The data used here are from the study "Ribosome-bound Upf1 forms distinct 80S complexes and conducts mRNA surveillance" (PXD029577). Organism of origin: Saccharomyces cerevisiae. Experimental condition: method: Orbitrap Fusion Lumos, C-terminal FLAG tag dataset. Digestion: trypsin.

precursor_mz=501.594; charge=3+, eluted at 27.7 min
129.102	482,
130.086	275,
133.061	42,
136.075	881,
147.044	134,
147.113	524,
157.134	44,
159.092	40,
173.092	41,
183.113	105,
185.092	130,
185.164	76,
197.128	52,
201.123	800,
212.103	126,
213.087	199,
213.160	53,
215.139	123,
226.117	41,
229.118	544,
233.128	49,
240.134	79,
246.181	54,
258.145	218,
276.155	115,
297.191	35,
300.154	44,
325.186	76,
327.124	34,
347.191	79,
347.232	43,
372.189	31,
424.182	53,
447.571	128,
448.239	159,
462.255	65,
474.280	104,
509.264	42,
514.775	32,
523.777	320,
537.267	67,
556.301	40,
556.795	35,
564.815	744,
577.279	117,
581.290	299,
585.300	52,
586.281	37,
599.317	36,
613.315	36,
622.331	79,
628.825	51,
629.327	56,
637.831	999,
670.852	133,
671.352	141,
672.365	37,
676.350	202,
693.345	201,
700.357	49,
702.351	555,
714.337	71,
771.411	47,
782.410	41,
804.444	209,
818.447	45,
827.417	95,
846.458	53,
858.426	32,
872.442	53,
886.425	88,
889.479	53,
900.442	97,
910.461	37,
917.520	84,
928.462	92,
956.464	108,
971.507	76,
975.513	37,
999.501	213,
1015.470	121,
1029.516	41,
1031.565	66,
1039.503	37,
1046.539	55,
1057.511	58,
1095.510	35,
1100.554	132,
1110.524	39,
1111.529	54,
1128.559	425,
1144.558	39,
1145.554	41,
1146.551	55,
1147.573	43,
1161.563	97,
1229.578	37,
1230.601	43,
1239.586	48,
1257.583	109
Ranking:
  VELDAERIETAEK | very strong, 99%
Elemental formula: C63H107N17O25 | Monoisotopic mass: 1501.7624 Da | Bond coverage: 11 of 12 | Protein's organism: Saccharomyces cerevisiae | Residues whose order the peaks leave open: R7-I8
Peak labels:
| m/z | ion |
|---|---|
| 147.113 | y1 +K |
| 276.155 | y2 +E |
| 347.191 | y3 +A |
| 448.239 | y4 +T |
| 577.279 | y5 +E |
| 846.458 | y7 +RI |
| 975.513 | y8 +E |
| 1046.539 | y9 +A |
| 523.777 | y9 2+ |
| 1161.563 | y10 +D |
| 581.290 | y10 2+ |
| 637.831 | y11 2+ +L |
| 702.351 | y12 2+ +E |
| 229.118 | b2 +VE |
| 129.102 | y1-H2O |
| 130.086 | y1-NH3 |
| 258.145 | y2-H2O |
| 1029.516 | y9-NH3 |
| 514.775 | y9-H2O 2+ |
| 1144.558 | y10-NH3 |
| 628.825 | y11-H2O 2+ |
| 693.345 | y12-H2O 2+ |
| 201.123 | a2 |
| 173.092 | internal TA |
| 300.154 | internal LDA |
| 629.327 | y11-H2O 2+ M+1 |
| 1145.554 | y10-NH3 M+1 |
| 1146.551 | y10-NH3 M+2 |